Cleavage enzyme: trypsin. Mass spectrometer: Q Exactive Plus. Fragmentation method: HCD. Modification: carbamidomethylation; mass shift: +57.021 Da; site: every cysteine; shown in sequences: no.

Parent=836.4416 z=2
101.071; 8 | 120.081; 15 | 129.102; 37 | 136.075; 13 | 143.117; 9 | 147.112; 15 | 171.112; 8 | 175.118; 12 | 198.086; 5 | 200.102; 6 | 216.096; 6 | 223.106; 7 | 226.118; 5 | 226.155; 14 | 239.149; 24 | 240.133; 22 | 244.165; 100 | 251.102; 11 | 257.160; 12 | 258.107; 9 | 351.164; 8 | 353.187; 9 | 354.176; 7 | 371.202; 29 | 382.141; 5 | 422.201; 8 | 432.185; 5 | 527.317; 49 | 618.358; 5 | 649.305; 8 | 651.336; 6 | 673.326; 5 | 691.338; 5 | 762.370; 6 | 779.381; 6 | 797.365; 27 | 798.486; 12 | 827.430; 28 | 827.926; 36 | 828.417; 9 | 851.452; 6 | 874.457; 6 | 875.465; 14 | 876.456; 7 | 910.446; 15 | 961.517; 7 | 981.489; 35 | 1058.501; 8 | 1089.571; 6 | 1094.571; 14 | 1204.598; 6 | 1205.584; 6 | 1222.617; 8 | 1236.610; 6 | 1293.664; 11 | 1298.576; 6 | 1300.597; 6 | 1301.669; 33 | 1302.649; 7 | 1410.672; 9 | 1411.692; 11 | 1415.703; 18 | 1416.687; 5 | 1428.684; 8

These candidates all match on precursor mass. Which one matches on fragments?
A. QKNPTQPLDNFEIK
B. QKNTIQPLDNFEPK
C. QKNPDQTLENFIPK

Option C: QKNPDQTLENFIPK. Ion matches (b and y): 7 for A, 8 for B and 11 for C.

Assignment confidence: firm
Ion assignments:
244.17,y2
129.10,y1-H2O
827.93,precursor-NH3²⁺
1301.67,y11
371.20,b3
827.43,precursor-H2O²⁺
239.15,b2-H2O
240.13,b2-NH3
1415.70,y12
147.11,y1
120.08,immonium F
226.16,y2-H2O
257.16,b2
1411.69,b12-NH3
353.19,b3-H2O
1428.68,b12
649.31,b11-H2O²⁺
101.07,a1
354.18,b3-NH3
961.52,y8
651.34,y11²⁺
1298.58,b11-NH3
1204.60,y10
618.36,y5